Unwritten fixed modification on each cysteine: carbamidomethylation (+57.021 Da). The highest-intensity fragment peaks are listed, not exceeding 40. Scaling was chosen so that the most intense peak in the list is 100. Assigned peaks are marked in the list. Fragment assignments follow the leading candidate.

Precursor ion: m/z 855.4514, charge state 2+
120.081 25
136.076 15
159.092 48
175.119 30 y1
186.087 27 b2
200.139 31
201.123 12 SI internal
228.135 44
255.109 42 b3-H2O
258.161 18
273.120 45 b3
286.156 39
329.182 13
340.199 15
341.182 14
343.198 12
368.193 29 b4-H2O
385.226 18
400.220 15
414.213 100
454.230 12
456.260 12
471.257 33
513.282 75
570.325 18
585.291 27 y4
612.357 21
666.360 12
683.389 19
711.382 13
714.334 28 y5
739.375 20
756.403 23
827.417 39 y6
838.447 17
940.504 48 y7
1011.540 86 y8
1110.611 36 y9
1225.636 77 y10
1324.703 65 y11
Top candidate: ANSIVDVALLEHCLR, 99%
Chemical formula: C73H124N22O23S | Intensity explained: 46% | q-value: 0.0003 | Protein: Glutamine--tRNA ligase (glnS, A0A857DLR3) | Position in protein: 325-339 | Organism: Dehalobacter restrictus | Observed mass: 1708.888 Da | Order not fixed by the main ion series: A1-N2, H12-L14

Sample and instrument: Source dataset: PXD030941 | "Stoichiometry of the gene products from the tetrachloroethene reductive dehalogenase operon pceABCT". The origin of the sample is Dehalobacter restrictus. Proteins were cut into peptides with trypsin. The fragmentation method was HCD, and the measurements were made on Orbitrap Exploris 480.